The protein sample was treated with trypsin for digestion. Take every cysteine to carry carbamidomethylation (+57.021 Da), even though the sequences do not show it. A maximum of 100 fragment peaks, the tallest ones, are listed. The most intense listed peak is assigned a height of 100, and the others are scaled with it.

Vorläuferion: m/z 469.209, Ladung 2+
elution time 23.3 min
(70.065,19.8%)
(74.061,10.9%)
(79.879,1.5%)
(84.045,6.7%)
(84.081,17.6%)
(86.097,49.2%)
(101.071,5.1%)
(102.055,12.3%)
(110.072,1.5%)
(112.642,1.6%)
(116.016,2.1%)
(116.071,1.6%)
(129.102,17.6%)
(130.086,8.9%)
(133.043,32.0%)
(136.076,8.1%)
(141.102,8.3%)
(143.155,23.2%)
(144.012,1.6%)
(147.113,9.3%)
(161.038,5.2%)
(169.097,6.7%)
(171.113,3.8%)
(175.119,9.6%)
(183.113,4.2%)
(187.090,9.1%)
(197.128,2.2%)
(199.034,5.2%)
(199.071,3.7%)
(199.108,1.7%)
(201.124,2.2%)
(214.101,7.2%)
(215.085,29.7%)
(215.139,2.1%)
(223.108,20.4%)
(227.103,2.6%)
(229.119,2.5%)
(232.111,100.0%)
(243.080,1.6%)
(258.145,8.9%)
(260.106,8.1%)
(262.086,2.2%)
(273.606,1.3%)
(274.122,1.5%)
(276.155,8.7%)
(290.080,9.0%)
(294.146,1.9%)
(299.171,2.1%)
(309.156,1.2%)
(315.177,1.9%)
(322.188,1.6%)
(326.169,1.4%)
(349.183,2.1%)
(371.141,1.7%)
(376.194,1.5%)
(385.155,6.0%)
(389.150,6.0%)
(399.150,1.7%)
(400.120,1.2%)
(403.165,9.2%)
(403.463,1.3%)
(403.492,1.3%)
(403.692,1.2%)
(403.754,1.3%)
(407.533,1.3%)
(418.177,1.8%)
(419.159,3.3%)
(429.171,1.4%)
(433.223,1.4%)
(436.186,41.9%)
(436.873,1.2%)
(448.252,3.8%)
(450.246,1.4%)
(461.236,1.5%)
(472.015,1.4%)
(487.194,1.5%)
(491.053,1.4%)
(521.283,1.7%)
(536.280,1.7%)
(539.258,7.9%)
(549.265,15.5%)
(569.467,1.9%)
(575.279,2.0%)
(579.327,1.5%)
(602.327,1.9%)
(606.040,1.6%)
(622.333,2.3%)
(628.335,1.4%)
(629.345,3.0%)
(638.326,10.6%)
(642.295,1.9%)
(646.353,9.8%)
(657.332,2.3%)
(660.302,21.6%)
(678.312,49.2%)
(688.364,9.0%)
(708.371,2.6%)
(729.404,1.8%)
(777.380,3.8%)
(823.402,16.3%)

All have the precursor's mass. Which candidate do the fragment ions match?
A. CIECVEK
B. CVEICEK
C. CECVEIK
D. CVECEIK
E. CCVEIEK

CVEICEK, labeled B. Matching the b and y ions to the spectrum gives 5 for A, 8 for B, 3 for C, 6 for D and 3 for E.

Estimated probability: 0.99
Marked peaks: [(147.113, "y1+"), (276.155, "y2+"), (436.186, "y3+"), (549.265, "y4+"), (678.312, "y5+"), (777.380, "y6+"), (260.106, "b2+"), (389.150, "b3+"), (129.102, "y1-H2O+"), (130.086, "y1-NH3+"), (258.145, "y2-H2O+"), (418.177, "y3-H2O+"), (419.159, "y3-NH3+"), (660.302, "y5-H2O+"), (371.141, "b3-H2O+"), (133.043, "a1+"), (232.111, "a2+"), (201.124, "internal-VE-CO"), (229.119, "internal-VE"), (262.086, "internal-CE-CO"), (274.122, "internal-IC"), (290.080, "internal-CE"), (385.155, "internal-EIC-H2O"), (403.165, "internal-EIC"), (84.045, "imm. E-H2O"), (84.081, "imm. K-NH3"), (86.097, "imm. L/I"), (102.055, "imm. E")]